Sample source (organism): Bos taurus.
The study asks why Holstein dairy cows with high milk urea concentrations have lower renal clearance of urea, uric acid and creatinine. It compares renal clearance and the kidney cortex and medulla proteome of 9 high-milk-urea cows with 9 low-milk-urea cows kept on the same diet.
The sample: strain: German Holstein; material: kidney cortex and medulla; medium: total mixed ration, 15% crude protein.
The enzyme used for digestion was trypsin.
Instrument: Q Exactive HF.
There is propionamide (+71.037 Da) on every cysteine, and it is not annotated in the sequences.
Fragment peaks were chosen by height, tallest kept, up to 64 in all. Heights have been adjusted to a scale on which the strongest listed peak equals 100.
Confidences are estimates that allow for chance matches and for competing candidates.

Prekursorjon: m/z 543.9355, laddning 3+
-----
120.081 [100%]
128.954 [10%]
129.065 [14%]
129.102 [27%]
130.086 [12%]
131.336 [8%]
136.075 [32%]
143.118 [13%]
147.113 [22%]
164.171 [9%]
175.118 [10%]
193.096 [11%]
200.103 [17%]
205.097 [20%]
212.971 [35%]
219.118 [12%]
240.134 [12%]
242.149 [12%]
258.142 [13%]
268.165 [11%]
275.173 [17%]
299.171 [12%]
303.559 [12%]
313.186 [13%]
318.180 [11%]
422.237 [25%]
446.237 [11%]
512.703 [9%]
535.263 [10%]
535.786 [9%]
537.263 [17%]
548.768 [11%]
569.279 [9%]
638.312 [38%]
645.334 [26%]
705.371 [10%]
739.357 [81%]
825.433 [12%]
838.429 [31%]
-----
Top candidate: FGIQAQM[Oxidation]VTTDFQK - 0.99
Elemental formula: C72H112N18O23S | Calculated mass: 1628.7868 Da | Precursor mass error: -1.3 ppm | Backbone bonds with an ion: 11 of 13 | Protein's organism: Bos taurus
Peak identities: y1 +K = 147.113, y2 +Q = 275.173, y3 +F = 422.237, y4 +D = 537.263, y5 +T = 638.312, y6 +T = 739.357, y7 +V = 838.429, b2 +FG = 205.097, b3 +I = 318.180, b4 +Q = 446.237, b6 +AQ = 645.334, y1-H2O = 129.102, y1-NH3 = 130.086, y2-NH3 = 258.142, int(QA) = 200.103, int(IQ) = 242.149, int(GIQ) = 299.171, int(IQA) = 313.186, immonium F = 120.081